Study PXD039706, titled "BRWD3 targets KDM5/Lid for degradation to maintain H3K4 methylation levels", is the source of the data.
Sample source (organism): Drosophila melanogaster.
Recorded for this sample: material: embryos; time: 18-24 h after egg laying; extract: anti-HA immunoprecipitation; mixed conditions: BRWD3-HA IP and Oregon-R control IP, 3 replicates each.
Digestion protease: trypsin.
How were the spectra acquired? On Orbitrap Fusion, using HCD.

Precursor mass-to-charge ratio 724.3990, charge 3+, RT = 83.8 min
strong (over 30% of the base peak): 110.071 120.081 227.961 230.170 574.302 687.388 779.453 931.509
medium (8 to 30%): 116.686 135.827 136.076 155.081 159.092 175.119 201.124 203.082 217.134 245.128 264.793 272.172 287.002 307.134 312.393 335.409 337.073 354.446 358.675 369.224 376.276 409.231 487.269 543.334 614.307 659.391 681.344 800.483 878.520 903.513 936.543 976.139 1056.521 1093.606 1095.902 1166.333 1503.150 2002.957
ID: (tmt)-EGASLPFFASGVSAVIHPR
Est. probability: 99%
Lower-ranked matches: none in contention
Modified residues: a TMT 6/10/11-plex tag on the N-terminus
Molecular formula: C97[13C]4H156N25[15N]O27
Theoretical neutral mass: 2170.1738 Da
Precursor error: +0.6 ppm
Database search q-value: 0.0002
Species: Drosophila melanogaster
Order not fixed by the main ion series: E1-A3, P6-F7, A9-G11, S13-I16
Annotated peaks:
mz,ion
120.081,imm F
687.388,b5
574.302,b4
931.509,b7
110.071,imm H
230.170,whole tag
779.453,y7
659.391,a5
217.134,internal-PF-CO
272.172,y2
409.231,y3
175.119,y1
245.128,internal-PF
878.520,y8
1093.606,y11
487.269,b3
903.513,a7
201.124,internal-SL